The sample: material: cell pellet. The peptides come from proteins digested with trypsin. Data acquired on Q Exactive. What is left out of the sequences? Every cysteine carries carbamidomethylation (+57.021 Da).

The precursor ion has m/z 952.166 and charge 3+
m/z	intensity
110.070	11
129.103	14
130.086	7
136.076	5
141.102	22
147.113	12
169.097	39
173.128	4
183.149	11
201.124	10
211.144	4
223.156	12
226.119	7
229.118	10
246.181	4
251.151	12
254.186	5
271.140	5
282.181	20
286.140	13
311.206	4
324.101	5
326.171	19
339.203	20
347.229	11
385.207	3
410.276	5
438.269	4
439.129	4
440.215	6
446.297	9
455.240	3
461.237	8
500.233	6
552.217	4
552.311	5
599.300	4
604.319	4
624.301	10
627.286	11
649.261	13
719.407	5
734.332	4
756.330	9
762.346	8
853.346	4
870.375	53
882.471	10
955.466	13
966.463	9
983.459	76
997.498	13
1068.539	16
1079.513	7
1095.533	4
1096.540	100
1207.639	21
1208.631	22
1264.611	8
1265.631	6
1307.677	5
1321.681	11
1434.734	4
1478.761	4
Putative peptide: HIGFGDENLLPALGVNPLDYCIVTVK [99%]
Modifications: only the fixed ones
Matched intensity: 85%
Cleavages seen: 17 of 25
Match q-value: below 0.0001
Precursor neutral mass: 2853.476 Da
Order taken from the database: H1-I2, G3-F4, G5-D6, P11-G14, P17-L18, C21-I22
Peak annotations:
110.070	11	immonium H
129.103	14	y1-H2O
130.086	7	y1-NH3
136.076	5	immonium Y
141.102	22	internal PA-CO
147.113	12	y1
169.097	39	internal PA
173.128	4	internal VT-CO
183.149	11	internal LP-CO
201.124	10	internal VT
211.144	4	internal LP
223.156	12	a2
226.119	7	?
229.118	10	internal LD
246.181	4	y2
251.151	12	b2
254.186	5	?
271.140	5	internal GVN
282.181	20	internal LPA
286.140	13	?
311.206	4	?
324.101	5	internal YC
326.171	19	internal PLD
339.203	20	internal PALG
347.229	11	y3
385.207	3	?
410.276	5	?
438.269	4	internal NLLP
439.129	4	internal DYC
440.215	6	internal NPLD
446.297	9	y4
455.240	3	b4
461.237	8	?
500.233	6	?
552.217	4	?
552.311	5	internal PALGVN
599.300	4	?
604.319	4	y10++
624.301	10	b12-NH3++
627.286	11	b6
649.261	13	internal PLDYC
719.407	5	y6
734.332	4	?
756.330	9	b7
762.346	8	internal PLDYCI
853.346	4	b8-NH3
870.375	53	b8
882.471	10	y7
955.466	13	a9
966.463	9	?
983.459	76	b9
997.498	13	y8
1068.539	16	b20++
1079.513	7	b10-NH3
1095.533	4	?
1096.540	100	b10
1207.639	21	y10
1208.631	22	?
1264.611	8	?
1265.631	6	?
1307.677	5	?
1321.681	11	y11
1434.734	4	b14
1478.761	4	?